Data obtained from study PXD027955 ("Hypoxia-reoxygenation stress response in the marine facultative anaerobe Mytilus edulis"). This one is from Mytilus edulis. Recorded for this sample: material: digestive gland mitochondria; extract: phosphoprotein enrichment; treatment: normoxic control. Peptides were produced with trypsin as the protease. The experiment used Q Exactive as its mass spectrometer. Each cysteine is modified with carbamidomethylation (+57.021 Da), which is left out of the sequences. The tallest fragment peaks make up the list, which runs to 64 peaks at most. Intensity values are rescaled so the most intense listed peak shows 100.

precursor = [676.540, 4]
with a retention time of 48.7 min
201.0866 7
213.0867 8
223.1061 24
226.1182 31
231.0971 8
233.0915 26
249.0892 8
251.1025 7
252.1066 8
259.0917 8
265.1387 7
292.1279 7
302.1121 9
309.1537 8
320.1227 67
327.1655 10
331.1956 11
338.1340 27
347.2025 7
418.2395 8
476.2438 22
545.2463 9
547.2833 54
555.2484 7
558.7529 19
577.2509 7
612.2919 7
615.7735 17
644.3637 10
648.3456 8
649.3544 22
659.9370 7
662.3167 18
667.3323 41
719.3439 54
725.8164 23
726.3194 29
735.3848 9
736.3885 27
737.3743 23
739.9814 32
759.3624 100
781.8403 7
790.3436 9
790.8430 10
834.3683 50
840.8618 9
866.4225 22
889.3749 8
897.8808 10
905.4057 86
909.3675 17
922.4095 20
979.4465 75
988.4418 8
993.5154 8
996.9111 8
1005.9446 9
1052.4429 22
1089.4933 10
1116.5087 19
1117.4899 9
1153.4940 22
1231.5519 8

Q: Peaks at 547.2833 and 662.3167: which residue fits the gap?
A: The spacing comes out at 115.0334. That corresponds to aspartate (D), residue mass 115.0269.

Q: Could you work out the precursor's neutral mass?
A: It comes to 2702.131 Da, via (m/z − 1.00728) × 4.

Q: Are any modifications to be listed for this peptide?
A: The answer is no.

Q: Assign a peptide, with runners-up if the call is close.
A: YSSMPQTNNTEGYNHGYPDEKDR
Certainty: 0.99
Other possibilities: nothing close

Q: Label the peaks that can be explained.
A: 418.2395 is y3, 547.2833 is y4, 662.3167 is y5, 759.3624 is y6, 922.4095 is y7, 979.4465 is y8, 1116.5087 is y9, 558.7529 is y9++, 615.7735 is y10++, 725.8164 is y12++, 790.3436 is y13++, 840.8618 is y14++, 897.8808 is y15++, 251.1025 is b2, 338.1340 is b3, 909.3675 is b8, 265.1387 is y4-H2O++, 905.4057 is y7-NH3, 781.8403 is y13-NH3++, 889.3749 is y15-NH3++, 996.9111 is y17-NH3++, 233.0915 is b2-H2O, 320.1227 is b3-H2O, 223.1061 is a2, 213.0867 is int. PD, 226.1182 is int. PQ, 231.0971 is int. TE, 252.1066 is int. NH, 309.1537 is int. PQT-H2O, 327.1655 is int. PQT, 555.2484 is int. PQTNN, 726.3194 is y12++ isotope, 790.8430 is y13++ isotope